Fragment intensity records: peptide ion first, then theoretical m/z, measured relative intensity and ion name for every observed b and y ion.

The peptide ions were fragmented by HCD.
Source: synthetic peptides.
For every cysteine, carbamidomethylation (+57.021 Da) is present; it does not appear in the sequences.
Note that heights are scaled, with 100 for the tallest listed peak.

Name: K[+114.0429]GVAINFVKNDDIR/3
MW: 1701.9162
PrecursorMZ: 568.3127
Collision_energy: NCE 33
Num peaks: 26
175.119 10 y1
288.203 100 y2
300.167 2 b2
380.701 8 y6^2
399.235 11 b3
403.230 9 y3
430.235 3 y7^2
470.272 7 b4
503.769 4 y8^2
518.257 5 y4
560.791 9 y9^2
583.356 7 b5
617.333 9 y10^2
632.300 30 y5
652.852 18 y11^2
697.399 12 b6
702.386 14 y12^2
708.367 5 b12^2
730.896 25 y13^2
760.395 47 y6
844.468 9 b7
859.463 20 y7
943.536 2 b8
1006.532 12 y8
1120.575 15 y9
1233.659 4 y10

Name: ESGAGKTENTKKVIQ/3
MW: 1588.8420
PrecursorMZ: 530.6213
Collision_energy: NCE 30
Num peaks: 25
147.076 100 y1
217.082 16 b2
260.160 28 y2
274.103 11 b3
358.737 13 y6^2
359.229 4 y3
415.758 17 y7^2
480.280 4 y8^2
487.324 13 y4
530.803 37 y9^2
594.851 18 y10^2
615.419 10 y5
616.318 8 b12^2
623.362 94 y11^2
631.305 5 b7
658.880 43 y12^2
665.852 14 b13^2
687.391 95 y13^2
716.466 8 y6
722.394 37 b14^2
730.907 44 y14^2
760.347 3 b8
830.509 7 y7
959.552 4 y8
1060.600 5 y9

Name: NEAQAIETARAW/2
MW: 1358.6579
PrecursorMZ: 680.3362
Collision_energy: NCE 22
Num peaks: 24
205.097 38 y1
244.093 79 b2
276.134 16 y2
315.130 48 b3
432.235 18 y3
443.188 31 b4
503.272 15 y4
514.226 46 b5
523.275 4 y9^2
542.773 9 b10^2
558.793 17 y10^2
578.291 13 b11^2
604.320 38 y5
627.310 32 b6
733.363 100 y6
756.352 12 b7
846.447 73 y7
857.400 9 b8
917.484 86 y8
928.437 6 b9
1045.542 50 y9
1084.538 17 b10
1116.580 48 y10
1155.575 9 b11

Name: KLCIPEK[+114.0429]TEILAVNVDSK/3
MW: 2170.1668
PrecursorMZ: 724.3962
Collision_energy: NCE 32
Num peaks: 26
147.113 10 y1
234.145 35 y2
242.186 9 b2
349.172 28 y3
402.217 18 b3
448.240 17 y4
492.271 3 b7^2
515.301 92 b4
542.795 3 b8^2
562.283 45 y5
607.316 9 b9^2
612.354 10 b5
661.352 47 y6
663.858 6 b10^2
715.896 4 y12^2
732.389 100 y7
741.396 24 b6
828.944 17 y14^2
845.473 96 y8
958.557 38 y9
983.534 12 b7
1084.582 5 b8
1087.599 21 y10
1188.647 16 y11
1213.625 9 b9
1326.709 3 b10